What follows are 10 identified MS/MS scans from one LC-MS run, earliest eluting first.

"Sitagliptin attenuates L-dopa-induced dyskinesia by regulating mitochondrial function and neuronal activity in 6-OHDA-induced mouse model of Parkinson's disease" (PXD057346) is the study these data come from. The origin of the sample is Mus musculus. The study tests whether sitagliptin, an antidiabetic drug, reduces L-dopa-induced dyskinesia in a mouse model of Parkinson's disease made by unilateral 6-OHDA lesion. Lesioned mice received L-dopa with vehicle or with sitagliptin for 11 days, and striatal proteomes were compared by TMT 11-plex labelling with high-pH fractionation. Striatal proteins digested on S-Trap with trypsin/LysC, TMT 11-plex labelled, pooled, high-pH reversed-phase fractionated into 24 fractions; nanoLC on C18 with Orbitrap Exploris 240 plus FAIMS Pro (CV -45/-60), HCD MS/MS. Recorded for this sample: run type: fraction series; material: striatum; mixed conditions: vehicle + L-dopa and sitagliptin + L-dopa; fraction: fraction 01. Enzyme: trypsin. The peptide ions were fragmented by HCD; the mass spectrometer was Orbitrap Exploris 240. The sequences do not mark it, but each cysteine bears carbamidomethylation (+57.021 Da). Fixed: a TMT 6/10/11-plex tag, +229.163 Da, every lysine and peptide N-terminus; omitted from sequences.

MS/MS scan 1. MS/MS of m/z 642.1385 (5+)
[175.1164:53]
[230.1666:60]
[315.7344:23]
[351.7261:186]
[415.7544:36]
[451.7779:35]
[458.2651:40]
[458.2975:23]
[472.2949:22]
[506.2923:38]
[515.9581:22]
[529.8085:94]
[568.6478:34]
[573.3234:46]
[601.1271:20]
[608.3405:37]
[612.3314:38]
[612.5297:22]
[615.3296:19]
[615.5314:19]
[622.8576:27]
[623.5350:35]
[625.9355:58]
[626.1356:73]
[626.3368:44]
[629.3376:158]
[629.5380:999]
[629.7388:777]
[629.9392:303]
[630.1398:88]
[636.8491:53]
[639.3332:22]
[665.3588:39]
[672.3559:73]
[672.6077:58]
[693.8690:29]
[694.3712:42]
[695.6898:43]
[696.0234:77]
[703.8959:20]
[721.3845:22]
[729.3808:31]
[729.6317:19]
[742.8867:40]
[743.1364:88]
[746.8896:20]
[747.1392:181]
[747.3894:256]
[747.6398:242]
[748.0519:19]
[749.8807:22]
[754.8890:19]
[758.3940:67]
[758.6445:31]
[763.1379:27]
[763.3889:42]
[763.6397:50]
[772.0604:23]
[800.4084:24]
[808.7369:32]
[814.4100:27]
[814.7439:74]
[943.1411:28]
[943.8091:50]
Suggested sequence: KDQLDSVSGRM[Oxidation]ENGPSESKPVSR 90%
Modified residues: oxidation on M11; Calculated mass: 3205.6970 Da; Precursor mass error: -12.7 ppm; From protein: DmX-like protein 2 (Dmxl2, Q8BPN8)
Annotation: 175.1164 (y1+); 230.1666 (whole tag); 351.7261 (b2++); 415.7544 (b3++); 451.7779 (y6++); 458.2651 (y4+); 472.2949 (b4++); 529.8085 (b5++); 573.3234 (b6++); 608.3405 (y9++); 622.8576 (b7++); 629.3376 (p-CH4SO^5); 636.8491 (y10++); 693.8690 (y11++); 694.3712 (y11++ M+1); 749.8807 (y12-NH3++); 758.3940 (y12++)

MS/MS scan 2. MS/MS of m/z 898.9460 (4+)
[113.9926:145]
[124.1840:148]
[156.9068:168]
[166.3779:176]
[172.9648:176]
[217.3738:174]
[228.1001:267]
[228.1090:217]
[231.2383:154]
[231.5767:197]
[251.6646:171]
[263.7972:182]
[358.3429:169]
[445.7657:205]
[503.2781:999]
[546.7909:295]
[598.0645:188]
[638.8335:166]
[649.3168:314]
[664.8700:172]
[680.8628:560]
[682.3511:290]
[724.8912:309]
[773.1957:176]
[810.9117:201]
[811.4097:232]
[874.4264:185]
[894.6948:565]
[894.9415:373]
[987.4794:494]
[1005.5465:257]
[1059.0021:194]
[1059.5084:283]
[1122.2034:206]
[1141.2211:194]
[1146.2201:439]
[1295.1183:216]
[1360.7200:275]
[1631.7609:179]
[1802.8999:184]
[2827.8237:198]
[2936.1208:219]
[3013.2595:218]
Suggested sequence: STKDDSPSSLGSPEEEQPKQETGASASR 90%
Modified residues: only the fixed ones; Calculated mass: 3591.8109 Da; Precursor mass error: -15.6 ppm; From protein: Rho GTPase-activating protein 31 (Arhgap31, A6X8Z5)
Annotation: 445.7657 (b4++); 503.2781 (b5++); 546.7909 (b6++); 638.8335 (b8++); 649.3168 (y7+); 680.8628 (y11++); 682.3511 (b9++); 810.9117 (b12++); 811.4097 (b12++ M+1); 894.6948 (p-NH3++++); 894.9415 (p-NH3++++ M+1); 1005.5465 (b5+); 1059.0021 (y18++); 1059.5084 (y18++ M+1); 1360.7200 (y11+)

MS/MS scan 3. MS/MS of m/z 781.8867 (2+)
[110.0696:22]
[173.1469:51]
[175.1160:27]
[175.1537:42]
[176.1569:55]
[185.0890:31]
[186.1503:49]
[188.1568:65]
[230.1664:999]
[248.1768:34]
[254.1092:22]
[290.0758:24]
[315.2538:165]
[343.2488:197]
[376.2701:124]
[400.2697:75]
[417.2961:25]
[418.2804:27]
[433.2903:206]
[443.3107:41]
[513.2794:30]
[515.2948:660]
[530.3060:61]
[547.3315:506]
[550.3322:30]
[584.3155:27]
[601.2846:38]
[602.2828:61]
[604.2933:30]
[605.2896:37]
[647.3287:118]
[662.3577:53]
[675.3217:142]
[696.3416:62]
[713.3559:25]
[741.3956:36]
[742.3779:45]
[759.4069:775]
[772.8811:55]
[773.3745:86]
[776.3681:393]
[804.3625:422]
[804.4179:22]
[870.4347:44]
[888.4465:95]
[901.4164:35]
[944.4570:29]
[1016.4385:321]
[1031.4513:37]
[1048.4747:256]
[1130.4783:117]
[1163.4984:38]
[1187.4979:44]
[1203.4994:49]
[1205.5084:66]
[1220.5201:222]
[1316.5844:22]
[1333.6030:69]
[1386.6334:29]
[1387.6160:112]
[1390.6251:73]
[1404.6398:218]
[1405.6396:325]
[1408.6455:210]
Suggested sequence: LGDCEPDNGK 99%
Modified residues: only the fixed ones; Calculated mass: 1561.7812 Da; Precursor mass error: -14.3 ppm; From protein: Thrombospondin type-1 domain-containing protein 7A (Thsd7a, Q69ZU6)
Annotation: 230.1664 (whole tag); 290.0758 (CE internal); 315.2538 (a1+); 343.2488 (b1+); 376.2701 (y1+); 400.2697 (b2+); 433.2903 (y2+); 515.2948 (b3+); 530.3060 (y3-NH3+); 547.3315 (y3+); 647.3287 (a4+); 662.3577 (y4+); 675.3217 (b4+); 741.3956 (y5-H2O+); 742.3779 (y5-NH3+); 759.4069 (y5+); 772.8811 (p-H2O++); 773.3745 (p-NH3++); 776.3681 (a5+); 804.3625 (b5+); 870.4347 (y6-H2O+); 888.4465 (y6+); 901.4164 (b6+); 1016.4385 (b7+); 1031.4513 (y7-NH3+); 1048.4747 (y7+); 1130.4783 (b8+); 1163.4984 (y8+); 1187.4979 (b9+); 1203.4994 (y9-NH3+); 1220.5201 (y9+)

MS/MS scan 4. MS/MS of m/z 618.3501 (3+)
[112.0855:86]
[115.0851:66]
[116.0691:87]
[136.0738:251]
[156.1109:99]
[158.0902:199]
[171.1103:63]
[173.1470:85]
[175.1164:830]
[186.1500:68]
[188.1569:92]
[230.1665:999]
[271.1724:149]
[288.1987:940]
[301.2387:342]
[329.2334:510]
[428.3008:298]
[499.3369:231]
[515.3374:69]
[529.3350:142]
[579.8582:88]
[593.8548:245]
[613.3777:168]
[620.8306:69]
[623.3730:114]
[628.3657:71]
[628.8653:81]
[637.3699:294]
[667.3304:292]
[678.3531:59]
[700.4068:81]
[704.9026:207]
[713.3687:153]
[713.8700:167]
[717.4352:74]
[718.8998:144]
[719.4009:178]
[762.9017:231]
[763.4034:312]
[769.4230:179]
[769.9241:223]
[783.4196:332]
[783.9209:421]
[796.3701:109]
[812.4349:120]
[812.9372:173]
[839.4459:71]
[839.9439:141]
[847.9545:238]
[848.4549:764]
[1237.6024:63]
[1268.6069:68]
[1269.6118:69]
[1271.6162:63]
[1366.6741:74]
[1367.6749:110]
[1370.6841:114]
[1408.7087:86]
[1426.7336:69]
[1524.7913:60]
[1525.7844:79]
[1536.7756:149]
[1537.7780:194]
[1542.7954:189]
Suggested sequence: VVANSKESYELR 99%
Modified residues: only the fixed ones; Calculated mass: 1852.0460 Da; Precursor mass error: -9.5 ppm; From protein: Large ribosomal subunit protein eL22 (Rpl22, P67984)
Annotation: 112.0855 (imm. R-NH3); 136.0738 (imm. Y); 158.0902 (y1-NH3+); 171.1103 (VA internal); 175.1164 (y1+); 230.1665 (whole tag); 271.1724 (y2-NH3+); 288.1987 (y2+); 301.2387 (a1+); 329.2334 (b1+); 428.3008 (b2+); 499.3369 (b3+); 529.3350 (b6++); 593.8548 (b7++); 613.3777 (b4+); 620.8306 (y8++); 628.3657 (b8-H2O++); 628.8653 (b8-H2O++ M+1); 637.3699 (b8++); 667.3304 (y5+); 700.4068 (b5+); 713.3687 (y10++); 713.8700 (y10++ M+1); 718.8998 (b9++); 719.4009 (b9++ M+1); 762.9017 (y11++); 763.4034 (y11++ M+1); 783.4196 (b10++); 783.9209 (b10++ M+1); 796.3701 (y6+); 1408.7087 (y10-NH3+); 1524.7913 (y11+); 1525.7844 (y11+ M+1)

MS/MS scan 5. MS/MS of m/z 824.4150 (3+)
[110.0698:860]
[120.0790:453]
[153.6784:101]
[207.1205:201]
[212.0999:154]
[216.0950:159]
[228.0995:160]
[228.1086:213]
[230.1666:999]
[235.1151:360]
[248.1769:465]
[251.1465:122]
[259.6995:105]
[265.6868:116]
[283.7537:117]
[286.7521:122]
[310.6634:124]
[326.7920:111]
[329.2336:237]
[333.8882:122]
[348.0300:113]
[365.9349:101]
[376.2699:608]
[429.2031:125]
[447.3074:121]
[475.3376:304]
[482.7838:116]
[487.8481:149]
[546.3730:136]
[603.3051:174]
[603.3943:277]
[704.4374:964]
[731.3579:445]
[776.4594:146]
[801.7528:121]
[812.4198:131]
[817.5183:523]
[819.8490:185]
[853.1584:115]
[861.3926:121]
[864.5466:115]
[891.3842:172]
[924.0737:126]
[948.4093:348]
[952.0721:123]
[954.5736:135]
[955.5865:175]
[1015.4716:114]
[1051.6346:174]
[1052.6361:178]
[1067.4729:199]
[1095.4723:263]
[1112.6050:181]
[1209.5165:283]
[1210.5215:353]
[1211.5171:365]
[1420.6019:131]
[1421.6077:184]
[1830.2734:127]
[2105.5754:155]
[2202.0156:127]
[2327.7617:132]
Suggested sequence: VCNQCGFNPNPHLTQVK 99%
Modified residues: only the fixed ones; Calculated mass: 2470.2615 Da; Precursor mass error: -15.5 ppm; From protein: Protein bassoon (Bsn, O88737)
Annotation: 110.0698 (imm. H); 120.0790 (imm. F); 207.1205 (PH-CO internal); 212.0999 (NP internal); 230.1666 (whole tag); 235.1151 (PH internal); 251.1465 (HL internal); 329.2336 (b1+); 376.2699 (y1+); 475.3376 (y2+); 603.3051 (b3+); 603.3943 (y3+); 704.4374 (y4+); 731.3579 (b4+); 817.5183 (y5+); 891.3842 (b5+); 948.4093 (b6+); 954.5736 (y6+); 1051.6346 (y7+); 1052.6361 (y7+ M+1); 1067.4729 (a7+); 1095.4723 (b7+); 1209.5165 (b8+); 1210.5215 (b8+ M+1); 1211.5171 (b8+ M+2); 1420.6019 (b10+); 1421.6077 (b10+ M+1)

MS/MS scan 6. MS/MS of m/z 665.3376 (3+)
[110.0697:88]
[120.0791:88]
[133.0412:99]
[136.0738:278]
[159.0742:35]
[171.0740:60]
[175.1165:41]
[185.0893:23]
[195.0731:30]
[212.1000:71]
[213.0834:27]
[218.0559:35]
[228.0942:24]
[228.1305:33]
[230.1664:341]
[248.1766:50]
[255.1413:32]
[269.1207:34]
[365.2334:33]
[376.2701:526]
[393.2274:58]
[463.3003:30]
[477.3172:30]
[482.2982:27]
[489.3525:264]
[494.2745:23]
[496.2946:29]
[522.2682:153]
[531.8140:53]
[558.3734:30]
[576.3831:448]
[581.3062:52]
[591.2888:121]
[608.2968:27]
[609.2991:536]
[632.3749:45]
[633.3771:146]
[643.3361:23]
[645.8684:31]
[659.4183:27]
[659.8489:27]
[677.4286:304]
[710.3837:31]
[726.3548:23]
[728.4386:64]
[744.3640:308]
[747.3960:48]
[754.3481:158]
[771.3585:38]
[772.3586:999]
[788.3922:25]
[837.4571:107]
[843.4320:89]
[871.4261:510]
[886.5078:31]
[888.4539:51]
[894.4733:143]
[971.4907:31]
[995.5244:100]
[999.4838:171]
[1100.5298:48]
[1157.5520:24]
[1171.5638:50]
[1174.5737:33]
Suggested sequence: YESYVQTGCTSLK 99%
Modified residues: only the fixed ones; Calculated mass: 1993.0232 Da; Precursor mass error: -16.2 ppm; From protein: Katanin p80 WD40 repeat-containing subunit B1 (Katnb1, Q8BG40)
Annotation: 133.0412 (imm. C(cam)); 136.0738 (imm. Y); 159.0742 (TG internal); 218.0559 (GC internal); 228.1305 (VQ internal); 230.1664 (whole tag); 365.2334 (a1+); 376.2701 (y1+); 393.2274 (b1+); 489.3525 (y2+); 494.2745 (a2+); 522.2682 (b2+); 558.3734 (y3-H2O+); 576.3831 (y3+); 581.3062 (a3+); 591.2888 (b3-H2O+); 609.2991 (b3+); 659.4183 (y4-H2O+); 677.4286 (y4+); 744.3640 (a4+); 754.3481 (b4-H2O+); 772.3586 (b4+); 837.4571 (y5+); 843.4320 (a5+); 871.4261 (b5+); 894.4733 (y6+); 971.4907 (a6+); 995.5244 (y7+); 999.4838 (b6+); 1100.5298 (b7+); 1157.5520 (b8+)

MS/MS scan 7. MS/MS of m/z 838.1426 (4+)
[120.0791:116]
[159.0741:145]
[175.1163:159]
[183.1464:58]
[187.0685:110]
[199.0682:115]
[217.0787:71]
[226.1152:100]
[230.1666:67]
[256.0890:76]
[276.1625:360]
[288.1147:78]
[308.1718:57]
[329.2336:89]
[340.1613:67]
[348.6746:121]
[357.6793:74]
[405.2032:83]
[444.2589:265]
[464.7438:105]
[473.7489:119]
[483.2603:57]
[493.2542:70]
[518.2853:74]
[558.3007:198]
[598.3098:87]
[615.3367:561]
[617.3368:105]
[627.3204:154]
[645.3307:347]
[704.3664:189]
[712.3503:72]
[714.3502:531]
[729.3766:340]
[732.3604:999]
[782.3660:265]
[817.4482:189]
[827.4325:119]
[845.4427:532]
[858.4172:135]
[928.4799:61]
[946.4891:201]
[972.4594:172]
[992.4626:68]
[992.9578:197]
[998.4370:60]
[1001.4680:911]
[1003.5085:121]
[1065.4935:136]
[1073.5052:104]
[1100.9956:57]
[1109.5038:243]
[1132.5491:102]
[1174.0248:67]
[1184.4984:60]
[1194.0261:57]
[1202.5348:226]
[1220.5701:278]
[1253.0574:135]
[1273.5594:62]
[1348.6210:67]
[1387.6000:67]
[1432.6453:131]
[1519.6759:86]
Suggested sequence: VDNSSLTGESEPQTRSPDFTNENPLETR 99%
Modified residues: only the fixed ones; Calculated mass: 3348.5909 Da; Precursor mass error: -14.8 ppm; From protein: Sodium/potassium-transporting ATPase subunit alpha-1 (Atp1a1, Q8VDN2)
Annotation: 120.0791 (imm. F); 159.0741 (TG internal); 175.1163 (y1+); 187.0685 (GE internal); 199.0682 (ES-H2O internal); 217.0787 (ES internal); 226.1152 (PQ internal); 230.1666 (whole tag); 276.1625 (y2+); 288.1147 (TGE internal); 308.1718 (y5++); 329.2336 (b1+); 405.2032 (y3+); 444.2589 (b2+); 483.2603 (PQTR internal); 518.2853 (y4+); 558.3007 (b3+); 598.3098 (y5-NH3+); 615.3367 (y5+); 617.3368 (a4+); 627.3204 (b4-H2O+); 645.3307 (b4+); 704.3664 (a5+); 712.3503 (y6-NH3+); 714.3502 (b5-H2O+); 729.3766 (y6+); 732.3604 (b5+); 817.4482 (a6+); 827.4325 (b6-H2O+); 845.4427 (b6+); 858.4172 (y7+); 928.4799 (b7-H2O+); 946.4891 (b7+); 972.4594 (y8+); 992.4626 (y17-H2O++); 992.9578 (y17-NH3++); 1001.4680 (y17++); 1003.5085 (b8+); 1065.4935 (b18++); 1073.5052 (y9+); 1100.9956 (y19-NH3++); 1109.5038 (y19++); 1132.5491 (b9+); 1174.0248 (y20++); 1194.0261 (y21-NH3++); 1202.5348 (y21++); 1220.5701 (y10+); 1253.0574 (y22++); 1348.6210 (b11+); 1432.6453 (y12+); 1519.6759 (y13+)

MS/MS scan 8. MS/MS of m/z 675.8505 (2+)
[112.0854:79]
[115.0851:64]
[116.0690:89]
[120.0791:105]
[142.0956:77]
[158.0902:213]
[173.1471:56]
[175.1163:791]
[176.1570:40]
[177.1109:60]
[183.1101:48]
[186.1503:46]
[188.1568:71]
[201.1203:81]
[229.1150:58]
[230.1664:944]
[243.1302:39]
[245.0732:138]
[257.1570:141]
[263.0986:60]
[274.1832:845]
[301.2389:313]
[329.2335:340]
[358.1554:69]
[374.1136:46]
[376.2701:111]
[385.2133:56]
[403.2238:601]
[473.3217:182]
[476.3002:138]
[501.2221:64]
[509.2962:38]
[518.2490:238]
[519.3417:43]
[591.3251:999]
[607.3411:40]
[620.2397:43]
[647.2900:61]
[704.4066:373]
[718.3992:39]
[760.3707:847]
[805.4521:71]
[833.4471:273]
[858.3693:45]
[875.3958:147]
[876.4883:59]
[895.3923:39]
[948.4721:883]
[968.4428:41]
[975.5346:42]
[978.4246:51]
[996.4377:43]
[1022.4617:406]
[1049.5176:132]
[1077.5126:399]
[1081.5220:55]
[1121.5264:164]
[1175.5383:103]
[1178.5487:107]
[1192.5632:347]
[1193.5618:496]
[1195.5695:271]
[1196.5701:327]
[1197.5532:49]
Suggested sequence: VFDLEDEVR 99%
Modified residues: only the fixed ones; Calculated mass: 1349.7030 Da; Precursor mass error: -12.2 ppm; From protein: WD repeat-containing protein 18 (Wdr18, Q4VBE8)
Annotation: 112.0854 (imm. R-NH3); 120.0791 (imm. F); 158.0902 (y1-NH3+); 175.1163 (y1+); 201.1203 (DL-CO internal); 229.1150 (DL internal); 230.1664 (whole tag); 243.1302 (LE internal); 245.0732 (ED internal); 257.1570 (y2-NH3+); 263.0986 (FD internal); 274.1832 (y2+); 301.2389 (a1+); 329.2335 (b1+); 358.1554 (DLE internal); 374.1136 (EDE internal); 385.2133 (y3-H2O+); 403.2238 (y3+); 476.3002 (b2+); 501.2221 (y4-NH3+); 518.2490 (y4+); 591.3251 (b3+); 647.2900 (y5+); 704.4066 (b4+); 760.3707 (y6+); 805.4521 (a5+); 833.4471 (b5+); 858.3693 (y7-NH3+); 875.3958 (y7+); 948.4721 (b6+); 1022.4617 (y8+); 1049.5176 (a7+); 1077.5126 (b7+)

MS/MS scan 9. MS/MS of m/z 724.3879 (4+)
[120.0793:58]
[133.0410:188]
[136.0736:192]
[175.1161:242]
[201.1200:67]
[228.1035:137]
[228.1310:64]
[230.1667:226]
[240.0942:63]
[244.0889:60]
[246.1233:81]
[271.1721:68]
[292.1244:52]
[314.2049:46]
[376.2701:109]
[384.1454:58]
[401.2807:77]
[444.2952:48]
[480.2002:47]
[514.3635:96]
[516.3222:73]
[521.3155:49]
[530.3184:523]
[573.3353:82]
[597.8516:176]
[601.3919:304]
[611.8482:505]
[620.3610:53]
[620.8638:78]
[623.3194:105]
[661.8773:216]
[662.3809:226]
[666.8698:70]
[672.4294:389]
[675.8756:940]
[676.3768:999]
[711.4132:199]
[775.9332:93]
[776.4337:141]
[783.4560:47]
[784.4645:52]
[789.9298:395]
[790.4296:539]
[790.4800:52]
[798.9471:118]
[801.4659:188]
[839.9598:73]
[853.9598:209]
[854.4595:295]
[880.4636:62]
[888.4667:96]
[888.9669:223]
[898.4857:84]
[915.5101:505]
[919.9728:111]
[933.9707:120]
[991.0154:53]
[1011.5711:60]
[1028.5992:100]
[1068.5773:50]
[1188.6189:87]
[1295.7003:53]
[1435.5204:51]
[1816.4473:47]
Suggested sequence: LTEEKYQVEQCINEASIIIR 99%
Modified residues: only the fixed ones; Calculated mass: 2893.5625 Da; Precursor mass error: -13.8 ppm; From protein: Spermatid perinuclear RNA-binding protein (Strbp, Q91WM1)
Annotation: 133.0410 (imm. C(cam)); 136.0736 (imm. Y); 175.1161 (y1+); 201.1200 (SI internal); 228.1310 (QV internal); 230.1667 (whole tag); 244.0889 (NE internal); 271.1721 (y2-NH3+); 292.1244 (YQ internal); 314.2049 (SII internal); 401.2807 (y3+); 444.2952 (b2+); 514.3635 (y4+); 521.3155 (b5-H2O++); 530.3184 (b5++); 573.3353 (b3+); 601.3919 (y5+); 611.8482 (b6++); 666.8698 (b7-H2O++); 672.4294 (y6+); 675.8756 (b7++); 676.3768 (b7++ M+1); 783.4560 (y7-H2O+); 789.9298 (b9++); 790.4296 (b9++ M+1); 801.4659 (y7+); 853.9598 (b10++); 854.4595 (b10++ M+1); 898.4857 (y8-NH3+); 915.5101 (y8+); 933.9707 (b11++); 1011.5711 (y9-NH3+); 1028.5992 (y9+); 1188.6189 (y10+)

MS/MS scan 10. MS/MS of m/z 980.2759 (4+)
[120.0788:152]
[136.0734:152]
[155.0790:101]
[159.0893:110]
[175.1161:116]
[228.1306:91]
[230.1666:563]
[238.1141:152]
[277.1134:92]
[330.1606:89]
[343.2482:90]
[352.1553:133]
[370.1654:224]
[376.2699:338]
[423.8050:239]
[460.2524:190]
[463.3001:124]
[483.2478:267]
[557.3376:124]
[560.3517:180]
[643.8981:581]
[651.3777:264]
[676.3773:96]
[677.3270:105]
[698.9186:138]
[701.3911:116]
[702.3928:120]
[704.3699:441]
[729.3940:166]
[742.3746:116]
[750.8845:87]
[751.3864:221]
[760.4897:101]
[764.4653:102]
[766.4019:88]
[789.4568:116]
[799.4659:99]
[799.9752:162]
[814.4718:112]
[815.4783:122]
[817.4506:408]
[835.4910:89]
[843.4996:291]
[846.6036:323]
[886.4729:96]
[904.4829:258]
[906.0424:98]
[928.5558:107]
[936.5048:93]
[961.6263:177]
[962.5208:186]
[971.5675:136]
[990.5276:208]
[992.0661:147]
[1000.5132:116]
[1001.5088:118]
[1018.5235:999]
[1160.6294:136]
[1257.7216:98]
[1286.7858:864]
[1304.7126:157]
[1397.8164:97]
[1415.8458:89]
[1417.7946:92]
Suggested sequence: ETPFLSNPGTNLVFEDEISALQPEVDKLK 90%
Modified residues: only the fixed ones; Calculated mass: 3917.1282 Da; Precursor mass error: -13.7 ppm
Annotation: 120.0788 (imm. F); 155.0790 (PG internal); 228.1306 (NL internal); 230.1666 (whole tag); 277.1134 (FE internal); 330.1606 (EIS internal); 370.1654 (NPGT internal); 376.2699 (y1+); 423.8050 (y3++); 460.2524 (b2+); 483.2478 (PGTNL internal); 643.8981 (y7++); 676.3773 (a4+); 698.9186 (y8-H2O++); 701.3911 (EVDK internal); 704.3699 (b4+); 764.4653 (y9++); 789.4568 (a5+); 817.4506 (b5+); 843.4996 (y11++); 846.6036 (y3+); 886.4729 (b6-H2O+); 904.4829 (b6+); 961.6263 (y4+); 990.5276 (a7+); 1000.5132 (b7-H2O+); 1001.5088 (b7-H2O+ M+1); 1018.5235 (b7+); 1286.7858 (y7+); 1397.8164 (y8-NH3+)